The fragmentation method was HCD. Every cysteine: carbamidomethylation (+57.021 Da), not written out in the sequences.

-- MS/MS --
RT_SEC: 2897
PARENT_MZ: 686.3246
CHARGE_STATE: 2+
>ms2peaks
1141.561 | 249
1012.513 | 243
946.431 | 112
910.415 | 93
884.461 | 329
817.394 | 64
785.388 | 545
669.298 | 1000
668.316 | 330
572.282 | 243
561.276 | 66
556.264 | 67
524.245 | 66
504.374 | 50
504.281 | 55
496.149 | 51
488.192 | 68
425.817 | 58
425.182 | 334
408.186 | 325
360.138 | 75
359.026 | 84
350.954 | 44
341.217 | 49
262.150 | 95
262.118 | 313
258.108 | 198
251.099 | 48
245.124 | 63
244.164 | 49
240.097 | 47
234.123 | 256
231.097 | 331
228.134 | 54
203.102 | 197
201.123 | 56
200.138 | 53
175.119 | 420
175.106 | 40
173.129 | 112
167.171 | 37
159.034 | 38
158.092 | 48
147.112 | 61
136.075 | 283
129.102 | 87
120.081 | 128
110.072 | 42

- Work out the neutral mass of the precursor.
  1370.635 Da. Working: subtract the proton mass 1.00728 from the m/z, then multiply by 2.

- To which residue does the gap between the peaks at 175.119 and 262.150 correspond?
  The difference is 87.031, which corresponds to serine (S), residue mass 87.032.

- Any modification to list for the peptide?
  No, none to report.

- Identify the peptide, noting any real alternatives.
  1) TEEQVVNFYSR, strong

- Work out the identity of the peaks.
  imm F (120.081), imm Y (136.075), y1-NH3 (158.092), y1 (175.119), QV-CO internal (200.138), a2 (203.102), QV internal (228.134), b2 (231.097), NF-CO internal (234.123), EQ-H2O internal (240.097), y2-NH3 (245.124), EQ internal (258.108), NF internal (262.118), y2 (262.150), b3 (360.138), y3-NH3 (408.186), NFY internal (425.182), b4 (488.192), VNFY internal (524.245), y4 (572.282), y6 (785.388), y7 (884.461), y8 (1012.513), y9 (1141.561)

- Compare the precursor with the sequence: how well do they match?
  Calculated m/z: 686.3306; error: -8.7 ppm.